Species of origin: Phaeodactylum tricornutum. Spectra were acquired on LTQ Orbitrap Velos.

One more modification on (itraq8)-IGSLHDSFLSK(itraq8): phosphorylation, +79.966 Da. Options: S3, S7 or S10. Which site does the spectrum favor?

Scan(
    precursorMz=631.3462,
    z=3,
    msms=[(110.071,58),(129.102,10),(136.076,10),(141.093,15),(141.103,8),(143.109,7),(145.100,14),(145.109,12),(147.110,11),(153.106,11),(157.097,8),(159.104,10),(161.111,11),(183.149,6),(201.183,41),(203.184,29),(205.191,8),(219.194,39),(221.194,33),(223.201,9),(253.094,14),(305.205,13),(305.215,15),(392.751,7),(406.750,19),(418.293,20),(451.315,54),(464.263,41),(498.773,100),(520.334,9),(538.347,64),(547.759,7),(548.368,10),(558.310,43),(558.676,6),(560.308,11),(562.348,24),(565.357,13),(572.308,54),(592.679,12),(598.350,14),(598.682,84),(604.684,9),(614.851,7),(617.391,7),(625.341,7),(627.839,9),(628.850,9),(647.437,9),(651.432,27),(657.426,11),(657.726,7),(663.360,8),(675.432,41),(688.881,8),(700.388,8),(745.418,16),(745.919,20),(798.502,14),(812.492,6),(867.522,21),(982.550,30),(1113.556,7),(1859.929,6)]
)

A fit to y2 at 538.347, y3 at 651.432 and y4 at 798.502 is obtained with S7 and not with S10. S7 fits b6^2 at 464.263, b3 at 562.348 and b4 at 675.432; the alternative, S3, fails to. S7 bears the modification, and the peptide is (itraq8)-IGSLHDS(ph)FLSK(itraq8).

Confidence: near certain
Ions assigned:
  451.32 y1
  538.35 y2
  651.43 y3
  798.50 y4
  418.29 b1
  562.35 b3
  675.43 b4
  812.49 b5
  406.75 b5^2
  464.26 b6^2
  547.76 b7^2
  520.33 y2-H2O
  867.52 y5-H3PO4
  982.55 y6-H3PO4
  560.31 y7-H3PO4^2
  688.88 y10-H3PO4^2
  657.43 b4-H2O
  498.77 b7-H3PO4^2
  572.31 b8-H3PO4^2
  628.85 b9-H3PO4^2
  647.44 a4
  598.68 precursor-H3PO4^3
  625.34 precursor-H2O^3
  253.09 int HD
  110.07 immonium H
  305.22 cleaved tag